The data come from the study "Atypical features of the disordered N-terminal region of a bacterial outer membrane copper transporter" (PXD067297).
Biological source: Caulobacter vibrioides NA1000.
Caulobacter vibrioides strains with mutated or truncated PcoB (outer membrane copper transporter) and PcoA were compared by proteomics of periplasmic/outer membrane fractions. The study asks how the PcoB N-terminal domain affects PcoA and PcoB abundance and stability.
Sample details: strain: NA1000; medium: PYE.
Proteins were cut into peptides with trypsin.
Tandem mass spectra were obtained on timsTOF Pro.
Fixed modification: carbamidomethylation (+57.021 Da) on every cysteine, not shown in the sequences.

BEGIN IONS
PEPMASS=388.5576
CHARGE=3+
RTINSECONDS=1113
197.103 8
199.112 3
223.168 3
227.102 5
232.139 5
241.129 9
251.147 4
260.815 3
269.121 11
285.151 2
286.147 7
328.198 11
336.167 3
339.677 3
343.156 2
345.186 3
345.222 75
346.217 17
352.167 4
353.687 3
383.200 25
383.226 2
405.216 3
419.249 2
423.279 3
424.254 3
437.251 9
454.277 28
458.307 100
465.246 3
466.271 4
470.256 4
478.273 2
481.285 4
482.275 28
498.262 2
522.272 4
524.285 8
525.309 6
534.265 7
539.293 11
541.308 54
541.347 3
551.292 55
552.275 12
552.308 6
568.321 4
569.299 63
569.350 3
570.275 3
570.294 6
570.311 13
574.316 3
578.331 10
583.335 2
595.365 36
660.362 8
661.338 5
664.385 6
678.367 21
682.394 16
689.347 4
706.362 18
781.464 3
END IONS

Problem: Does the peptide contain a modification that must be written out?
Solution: No modifications to list.

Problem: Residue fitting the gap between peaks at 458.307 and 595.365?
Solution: That is a gap of 137.058, so it matches histidine (H) (residue mass 137.059).

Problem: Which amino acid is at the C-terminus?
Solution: Arginine (R)

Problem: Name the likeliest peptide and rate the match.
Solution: REPVSHIIGR [firm]

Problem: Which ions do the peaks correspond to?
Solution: 227.102 = int EP; 232.139 = y2; 251.147 = int HI; 269.121 = b2-NH3; 285.151 = b5++; 286.147 = b2; 328.198 = y3-NH3; 345.222 = y3; 353.687 = b6++; 383.200 = b3; 437.251 = int VSHI; 454.277 = a4; 458.307 = y4; 465.246 = b4-NH3; 482.275 = b4; 541.308 = a5; 551.292 = b5-H2O; 552.275 = b5-NH3; 569.299 = b5; 578.331 = y5-NH3; 595.365 = y5; 664.385 = y6-H2O; 678.367 = a6; 682.394 = y6; 706.362 = b6; 781.464 = y7

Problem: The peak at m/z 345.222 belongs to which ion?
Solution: The peak at m/z 345.222 is assigned to y3, which represents the last 3 residues (IGR), charge 1+.